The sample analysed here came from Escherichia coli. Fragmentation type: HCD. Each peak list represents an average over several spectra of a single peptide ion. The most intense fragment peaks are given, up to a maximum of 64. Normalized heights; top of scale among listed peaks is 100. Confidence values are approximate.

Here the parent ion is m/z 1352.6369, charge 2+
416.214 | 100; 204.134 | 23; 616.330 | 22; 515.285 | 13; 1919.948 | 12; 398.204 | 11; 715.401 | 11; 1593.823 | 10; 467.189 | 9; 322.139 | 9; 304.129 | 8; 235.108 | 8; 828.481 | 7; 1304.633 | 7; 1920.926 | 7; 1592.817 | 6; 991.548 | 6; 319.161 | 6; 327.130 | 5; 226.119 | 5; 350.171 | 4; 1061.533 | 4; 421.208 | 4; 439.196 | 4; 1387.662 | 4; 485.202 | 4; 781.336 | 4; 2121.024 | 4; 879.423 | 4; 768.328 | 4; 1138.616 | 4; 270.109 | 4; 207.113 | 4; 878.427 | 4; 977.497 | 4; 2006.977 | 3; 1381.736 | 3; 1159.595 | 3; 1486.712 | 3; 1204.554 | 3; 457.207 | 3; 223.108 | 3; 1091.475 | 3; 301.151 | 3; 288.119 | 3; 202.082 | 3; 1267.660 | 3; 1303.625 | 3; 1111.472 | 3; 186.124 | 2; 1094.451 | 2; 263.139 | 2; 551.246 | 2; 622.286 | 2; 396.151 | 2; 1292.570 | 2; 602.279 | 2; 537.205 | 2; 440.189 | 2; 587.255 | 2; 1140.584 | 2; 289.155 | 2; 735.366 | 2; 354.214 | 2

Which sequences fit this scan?
AYSYVNSPDN[Deamidated]PDLEFYLVTVPDGK
Assignment confidence: very likely

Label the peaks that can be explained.
y2+ 204.134 | y3+ 319.161 | y4+ 416.214 | y5+ 515.285 | y6+ 616.330 | y7+ 715.401 | y8+ 828.481 | y9+ 991.548 | y10+ 1138.616 | y11+ 1267.660 | y14+ 1592.817 | y17+ 1919.948 | y18+ 2006.977 | y19+ 2121.024 | b2+ 235.108 | b3+ 322.139 | b4+ 485.202 | y2-H2O+ 186.124 | y3-H2O+ 301.151 | y4-H2O+ 398.204 | b3-H2O+ 304.129 | b4-H2O+ 467.189 | b7-NH3+ 768.328 | b10-H2O+ 1094.451 | a2+ 207.113 | a4+ 457.207 | internal NS 202.082 | internal YV 263.139 | internal PDG 270.109 | internal SYV 350.171 | internal EFY 440.189 | internal PDLEF 602.279 | y14+ isotope 1593.823 | y17+ isotope 1920.926